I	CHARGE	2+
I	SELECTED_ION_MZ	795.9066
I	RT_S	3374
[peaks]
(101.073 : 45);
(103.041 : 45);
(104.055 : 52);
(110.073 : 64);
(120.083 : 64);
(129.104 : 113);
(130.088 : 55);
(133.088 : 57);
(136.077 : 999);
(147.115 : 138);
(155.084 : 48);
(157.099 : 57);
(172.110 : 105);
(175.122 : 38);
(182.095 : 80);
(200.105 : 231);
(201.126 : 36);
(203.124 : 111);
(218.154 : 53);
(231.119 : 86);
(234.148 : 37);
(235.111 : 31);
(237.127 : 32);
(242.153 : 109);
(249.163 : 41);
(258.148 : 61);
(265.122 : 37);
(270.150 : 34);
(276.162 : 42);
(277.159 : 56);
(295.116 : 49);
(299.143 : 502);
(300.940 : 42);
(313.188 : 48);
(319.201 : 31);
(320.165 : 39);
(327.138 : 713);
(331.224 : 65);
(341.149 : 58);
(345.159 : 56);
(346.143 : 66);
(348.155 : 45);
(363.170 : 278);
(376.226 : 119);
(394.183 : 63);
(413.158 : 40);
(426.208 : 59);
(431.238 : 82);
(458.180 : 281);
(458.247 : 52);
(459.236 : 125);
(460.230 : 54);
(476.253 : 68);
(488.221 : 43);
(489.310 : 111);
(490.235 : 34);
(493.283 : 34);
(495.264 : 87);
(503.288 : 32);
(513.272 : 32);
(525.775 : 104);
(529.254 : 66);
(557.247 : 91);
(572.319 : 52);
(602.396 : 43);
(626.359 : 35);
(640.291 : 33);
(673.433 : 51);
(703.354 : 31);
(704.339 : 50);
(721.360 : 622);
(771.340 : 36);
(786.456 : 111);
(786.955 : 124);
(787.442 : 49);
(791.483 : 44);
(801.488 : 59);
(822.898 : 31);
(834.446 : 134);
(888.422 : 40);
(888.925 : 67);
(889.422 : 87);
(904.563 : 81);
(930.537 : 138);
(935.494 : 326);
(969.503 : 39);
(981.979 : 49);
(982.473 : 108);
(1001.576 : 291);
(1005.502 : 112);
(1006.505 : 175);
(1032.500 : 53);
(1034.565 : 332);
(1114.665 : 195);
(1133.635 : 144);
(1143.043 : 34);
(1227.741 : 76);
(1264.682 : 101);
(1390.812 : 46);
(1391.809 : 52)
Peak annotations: 147.115 -> y1 +K, 234.148 -> y2 +S, 495.264 -> y4 +NF, 721.360 -> y6 +PE, 834.446 -> y7 +L, 935.494 -> y8 +T, 1034.565 -> y9 +V, 1133.635 -> y10 +V, 1264.682 -> y11 +M, 327.138 -> b2 +YY, 458.180 -> b3 +M, 557.247 -> b4 +V, 129.104 -> y1-18, 130.088 -> y1-17, 703.354 -> y6-18, 704.339 -> y6-17, 299.143 -> a2, 529.254 -> a4, 201.126 -> VT internal, 203.124 -> MV-28 internal, 231.119 -> MV internal, 235.111 -> FS internal, 295.116 -> YM internal, 341.149 -> PEN internal, 394.183 -> YMV internal, 431.238 -> MVVT internal, 488.221 -> PENF internal, 104.055 -> imm. M, 120.083 -> imm. F, 136.077 -> imm. Y
Matches: {"YYMVVTLPENFSK": "99%"}
Modifications: none; Chemical formula: C75H111N15O21S; Theoretical neutral mass: 1589.7800 Da; Matched intensity: 52%; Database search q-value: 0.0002; Taxon: Carnobacterium maltaromaticum; Precursor neutral mass: 1589.799 Da; Stretches of unproven order: P8-E9, N10-F11
Likely also present: QAYLLAEQAILGTAK (2+, m/z 795.46): 200.105 -> b2, 218.154 -> y2, 319.201 -> y3, 363.170 -> b3, 376.226 -> y4, 489.310 -> y5, 602.396 -> y6, 673.433 -> y7, 801.488 -> y8, 930.537 -> y9, 1001.576 -> y10, 1114.665 -> y11, 1227.741 -> y12, 1390.812 -> y13

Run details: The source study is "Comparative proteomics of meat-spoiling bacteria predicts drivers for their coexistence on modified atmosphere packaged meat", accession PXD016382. Conditions of this sample: material: bacterial cells; medium: meat simulation medium; time: exponential growth phase. Peptides were generated by digestion with trypsin. Measured on Q Exactive HF-X (HCD).